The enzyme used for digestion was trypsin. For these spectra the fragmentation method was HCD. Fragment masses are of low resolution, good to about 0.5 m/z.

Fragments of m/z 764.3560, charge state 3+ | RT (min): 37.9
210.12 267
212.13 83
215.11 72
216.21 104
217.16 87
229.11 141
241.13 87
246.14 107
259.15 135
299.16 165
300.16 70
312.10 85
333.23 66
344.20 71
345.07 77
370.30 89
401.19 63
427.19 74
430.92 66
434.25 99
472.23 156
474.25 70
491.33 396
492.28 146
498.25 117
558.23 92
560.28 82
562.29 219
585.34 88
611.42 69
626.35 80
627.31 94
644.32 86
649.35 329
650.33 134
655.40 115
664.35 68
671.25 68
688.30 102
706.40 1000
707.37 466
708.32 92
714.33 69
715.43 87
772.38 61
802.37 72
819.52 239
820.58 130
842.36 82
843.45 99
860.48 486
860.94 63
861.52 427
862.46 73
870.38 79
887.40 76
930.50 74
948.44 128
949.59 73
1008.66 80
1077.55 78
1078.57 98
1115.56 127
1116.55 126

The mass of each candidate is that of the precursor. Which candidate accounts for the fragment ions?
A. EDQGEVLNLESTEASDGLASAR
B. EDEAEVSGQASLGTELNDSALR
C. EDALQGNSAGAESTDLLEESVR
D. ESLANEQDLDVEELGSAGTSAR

ESLANEQDLDVEELGSAGTSAR, candidate D. Count the b and y ions that match: 5 for A, 0 for B, 0 for C and 17 for D.

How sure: 0.99
Identified fragments: y2-17 (229.11), y2 (246.14), b3-18 (312.10), y3 (333.23), b4 (401.19), y4 (434.25), y5-17 (474.25), y5 (491.33), y5 13C (492.28), b5-17 (498.25), y6 (562.29), b6-18 (626.35), b6-17 (627.31), b6 (644.32), y7 (649.35), y7 13C (650.33), y8-18 (688.30), y8 (706.40), y8 13C (707.37), b7 (772.38), y9-17 (802.37), y9 (819.52), y9 13C (820.58), b8-17 (870.38), b8 (887.40), y10-18 (930.50), y10 (948.44), y10 13C (949.59), y11 (1077.55), b10 (1115.56)